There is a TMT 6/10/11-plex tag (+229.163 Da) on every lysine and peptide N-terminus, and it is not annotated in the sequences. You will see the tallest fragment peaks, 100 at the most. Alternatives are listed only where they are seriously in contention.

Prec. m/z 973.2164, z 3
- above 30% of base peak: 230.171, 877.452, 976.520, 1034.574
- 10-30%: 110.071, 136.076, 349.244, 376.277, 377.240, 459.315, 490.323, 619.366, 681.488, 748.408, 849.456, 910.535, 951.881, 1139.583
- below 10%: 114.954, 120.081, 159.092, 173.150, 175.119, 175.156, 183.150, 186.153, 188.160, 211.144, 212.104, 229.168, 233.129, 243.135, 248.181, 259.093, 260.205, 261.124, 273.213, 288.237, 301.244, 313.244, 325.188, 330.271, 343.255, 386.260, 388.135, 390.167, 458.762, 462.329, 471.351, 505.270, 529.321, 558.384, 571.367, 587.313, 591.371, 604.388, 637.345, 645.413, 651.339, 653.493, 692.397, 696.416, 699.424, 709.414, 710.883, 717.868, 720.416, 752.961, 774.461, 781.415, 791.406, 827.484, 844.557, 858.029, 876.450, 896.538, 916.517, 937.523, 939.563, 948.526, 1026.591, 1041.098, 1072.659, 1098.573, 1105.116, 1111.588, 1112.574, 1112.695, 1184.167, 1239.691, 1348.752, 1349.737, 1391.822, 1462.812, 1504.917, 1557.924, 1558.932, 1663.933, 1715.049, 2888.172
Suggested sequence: FLEEEVYPLLKPYESVM[Oxidation]K (99%)
PTMs: oxidation on M17 | Theoretical neutral mass: 2916.6167 Da | Bond coverage: 11 of 17 | Protein: Adenylosuccinate lyase (ADSL, P30566) | Residues: 460-477 | Species: Homo sapiens | Observed mass: 2916.627 Da | Order not fixed by the main ion series: P8-L10, P12-E14, S15-M17
Ions assigned: 376.277: y1 | 709.414: y4 | 1098.573: y7 | 377.240: b1 | 490.323: b2 | 619.366: b3 | 748.408: b4 | 877.452: b5 | 976.520: b6 | 1139.583: b7 | 1462.812: b10 | 910.535: b11++ | 1105.116: b14++ | 459.315: y2-CH4SO | 558.384: y3-CH4SO | 645.413: y4-CH4SO | 774.461: y5-CH4SO | 937.523: y6-CH4SO | 1034.574: y7-CH4SO | 1504.917: y9-CH4SO | 1715.049: y11-CH4SO | 349.244: a1 | 462.329: a2 | 591.371: a3 | 720.416: a4 | 849.456: a5 | 948.526: a6 | 1111.588: a7 | 951.881: parent-CH4SO+++ | 388.135: internal EEE | 390.167: internal PYE | 681.488: internal PLLK | 120.081: imm. F | 136.076: imm. Y | 230.171: cleaved tag

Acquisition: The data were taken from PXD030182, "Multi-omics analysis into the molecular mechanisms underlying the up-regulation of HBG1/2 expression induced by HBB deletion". The origin of the sample is Homo sapiens. Digestion protease: trypsin. The fragmentation method was HCD, and the measurements were made on LTQ Orbitrap.